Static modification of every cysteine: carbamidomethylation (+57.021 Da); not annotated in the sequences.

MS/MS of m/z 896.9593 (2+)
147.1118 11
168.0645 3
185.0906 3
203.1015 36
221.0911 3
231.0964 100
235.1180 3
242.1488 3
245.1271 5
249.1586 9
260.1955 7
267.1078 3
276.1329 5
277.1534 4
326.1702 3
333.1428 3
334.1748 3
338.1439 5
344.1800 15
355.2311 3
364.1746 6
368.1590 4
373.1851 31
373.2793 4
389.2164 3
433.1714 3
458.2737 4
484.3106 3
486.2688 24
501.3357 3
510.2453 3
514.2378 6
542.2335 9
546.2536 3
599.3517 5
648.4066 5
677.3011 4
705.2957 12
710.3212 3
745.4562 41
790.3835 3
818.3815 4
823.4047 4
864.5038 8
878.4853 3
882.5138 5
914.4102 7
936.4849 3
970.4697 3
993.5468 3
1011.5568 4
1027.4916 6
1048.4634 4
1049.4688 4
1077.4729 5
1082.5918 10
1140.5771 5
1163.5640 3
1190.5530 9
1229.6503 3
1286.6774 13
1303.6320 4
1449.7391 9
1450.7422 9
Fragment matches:
* 231.0964 = b2
* 745.4562 = y6
* 203.1015 = a2
* 373.1851 = internal PFQ
* 486.2688 = internal PFQL
* 344.1800 = b3
* 1286.6774 = y11
* 147.1118 = y1
* 1082.5918 = y9
* 1450.7422 = y12 isotope
* 1449.7391 = y12
* 249.1586 = internal IY-CO
* 260.1955 = y2
* 599.3517 = internal PFQLI
* 882.5138 = y7
* 276.1329 = internal FQ
* 648.4066 = y5
* 245.1271 = internal PF
* 338.1439 = internal AEH
* 1011.5568 = y8
* 1049.4688 = b9 isotope
* 368.1590 = internal YGF
* 373.2793 = y3
* 277.1534 = internal IY
* 1048.4634 = b9
* 267.1078 = internal EH
* 484.3106 = y4-NH3
* 1229.6503 = y10
* 326.1702 = b3-H2O
* 501.3357 = y4
* 221.0911 = internal YG
* 235.1180 = internal HP
* 993.5468 = y8-H2O
* 242.1488 = internal QL
* 546.2536 = b5-H2O
* 355.2311 = internal QLI
* 510.2453 = internal HPFQ
* 334.1748 = internal IYG
* 389.2164 = internal FQL
Candidates:
  TEIYGFAEHPFQLIK | 0.99
Mods: none | Chemical formula: C86H125N19O23 | Precursor mass error: -8.7 ppm | Bond coverage: 13 of 14 | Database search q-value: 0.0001 | Observed mass: 1791.904 Da

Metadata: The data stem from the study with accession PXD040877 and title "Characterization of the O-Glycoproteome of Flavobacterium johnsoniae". Material from Flavobacterium johnsoniae UW101 was analysed. Sample details: strain: UW101; material: soluble fraction; extract: SDS-PAGE gel bands, trypsin digest. Digestion: trypsin. Note that the instrument was Orbitrap Fusion Lumos.